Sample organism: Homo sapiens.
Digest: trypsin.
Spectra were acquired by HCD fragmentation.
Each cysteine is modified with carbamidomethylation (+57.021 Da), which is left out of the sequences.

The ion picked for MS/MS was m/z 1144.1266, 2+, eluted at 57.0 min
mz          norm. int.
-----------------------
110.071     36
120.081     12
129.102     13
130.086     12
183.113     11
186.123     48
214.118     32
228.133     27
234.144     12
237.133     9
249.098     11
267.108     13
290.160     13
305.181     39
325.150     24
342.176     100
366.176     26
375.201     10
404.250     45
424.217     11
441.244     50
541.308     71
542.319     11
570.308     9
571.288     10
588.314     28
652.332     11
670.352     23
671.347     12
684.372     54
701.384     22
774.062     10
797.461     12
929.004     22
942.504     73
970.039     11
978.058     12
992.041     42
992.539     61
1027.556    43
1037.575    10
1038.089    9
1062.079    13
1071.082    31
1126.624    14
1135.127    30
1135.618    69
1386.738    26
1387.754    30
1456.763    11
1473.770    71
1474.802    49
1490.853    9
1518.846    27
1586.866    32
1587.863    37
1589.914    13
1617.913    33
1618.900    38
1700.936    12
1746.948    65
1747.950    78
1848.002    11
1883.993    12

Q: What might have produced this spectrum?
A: NVQVFLISGGFRSIVEHVASK (99%)

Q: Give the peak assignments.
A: 342.176 = b3, 1747.950 = b16 M+1, 942.504 = b17²⁺, 1473.770 = y14, 541.308 = y5, 1135.618 = prec-NH3²⁺, 1746.948 = b16, 992.539 = b18²⁺ M+1, 684.372 = b6-NH3, 441.244 = b4, 186.123 = a2, 404.250 = y4, 1027.556 = b19²⁺, 992.041 = b18²⁺, 305.181 = y3, 1587.863 = y15 M+1, 110.071 = imm. H, 1617.913 = b15, 214.118 = b2, 1586.866 = y15, 1071.082 = b20²⁺, 1387.754 = b13-H2O, 1135.127 = prec-H2O²⁺, 588.314 = b5, 1518.846 = b14, 228.133 = internal-VQ, 366.176 = internal-VEH, 1386.738 = y13, 325.150 = b3-NH3, 670.352 = y6, 1589.914 = a15, 129.102 = y1-H2O, 267.108 = internal-EH, 1062.079 = b20-H2O²⁺, 234.144 = y2, 797.461 = b7-NH3, 120.081 = imm. F, 1883.993 = b17, 130.086 = y1-NH3, 1456.763 = y14-NH3, 652.332 = y6-H2O, 249.098 = internal-EH-H2O, 424.217 = b4-NH3, 375.201 = internal-QVF, 1037.575 = y19²⁺, 571.288 = b5-NH3, 237.133 = internal-HV, 570.308 = b5-H2O, 1490.853 = a14

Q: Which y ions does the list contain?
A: y2, y3, y4, y5, y6, y13, y14, y15 and y19.

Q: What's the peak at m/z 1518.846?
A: Peak m/z 1518.846 -> b14: the first 14 residues (NVQVFLISGGFRSI), charge 1+.

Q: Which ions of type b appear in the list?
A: b2, b3, b4, b5, b14, b15, b16, b17, b18, b19 and b20.